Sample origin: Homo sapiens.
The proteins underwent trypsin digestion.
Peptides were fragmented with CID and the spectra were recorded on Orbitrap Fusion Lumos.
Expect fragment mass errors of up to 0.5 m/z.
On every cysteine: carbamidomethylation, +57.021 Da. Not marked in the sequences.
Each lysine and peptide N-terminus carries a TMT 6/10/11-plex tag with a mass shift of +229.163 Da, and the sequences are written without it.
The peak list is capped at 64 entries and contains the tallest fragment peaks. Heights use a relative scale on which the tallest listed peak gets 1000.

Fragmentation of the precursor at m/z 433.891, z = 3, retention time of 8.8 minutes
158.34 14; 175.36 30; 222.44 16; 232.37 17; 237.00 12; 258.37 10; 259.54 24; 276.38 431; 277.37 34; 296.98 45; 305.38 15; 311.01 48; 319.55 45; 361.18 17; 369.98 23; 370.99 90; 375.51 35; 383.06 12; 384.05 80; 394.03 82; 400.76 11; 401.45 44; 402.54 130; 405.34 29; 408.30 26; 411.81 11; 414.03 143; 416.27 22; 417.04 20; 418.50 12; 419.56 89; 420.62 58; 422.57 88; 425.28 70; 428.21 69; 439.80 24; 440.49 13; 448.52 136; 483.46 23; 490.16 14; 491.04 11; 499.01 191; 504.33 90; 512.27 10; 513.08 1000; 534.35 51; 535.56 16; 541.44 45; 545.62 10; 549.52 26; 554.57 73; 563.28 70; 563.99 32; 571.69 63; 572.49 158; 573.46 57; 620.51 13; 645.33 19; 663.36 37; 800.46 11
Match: GRGHEEETR
Posterior probability: 0.99
Formula: C49[13C]4H87N18[15N]O19; Calculated monoisotopic mass: 1298.6530 Da; Intensity explained: 45%; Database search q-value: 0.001; Organism: Homo sapiens
Ion assignments:
158.34 14 = ?; 175.36 30 = ?; 222.44 16 = ?; 232.37 17 = ?; 237.00 12 = ?; 258.37 10 = ?; 259.54 24 = ?; 276.38 431 = y2; 277.37 34 = ?; 296.98 45 = ?; 305.38 15 = ?; 311.01 48 = ?; 319.55 45 = ?; 361.18 17 = ?; 369.98 23 = ?; 370.99 90 = ?; 375.51 35 = ?; 383.06 12 = ?; 384.05 80 = ?; 394.03 82 = ?; 400.76 11 = ?; 401.45 44 = ?; 402.54 130 = ?; 405.34 29 = y3; 408.30 26 = ?; 411.81 11 = ?; 414.03 143 = ?; 416.27 22 = ?; 417.04 20 = ?; 418.50 12 = ?; 419.56 89 = ?; 420.62 58 = ?; 422.57 88 = ?; 425.28 70 = b2-H2O; 428.21 69 = ?; 439.80 24 = ?; 440.49 13 = ?; 448.52 136 = b6++; 483.46 23 = ?; 490.16 14 = ?; 491.04 11 = ?; 499.01 191 = ?; 504.33 90 = ?; 512.27 10 = ?; 513.08 1000 = b7++; 534.35 51 = y4; 535.56 16 = ?; 541.44 45 = ?; 545.62 10 = ?; 549.52 26 = ?; 554.57 73 = ?; 563.28 70 = b8++; 563.99 32 = ?; 571.69 63 = ?; 572.49 158 = ?; 573.46 57 = ?; 620.51 13 = ?; 645.33 19 = ?; 663.36 37 = y5; 800.46 11 = ?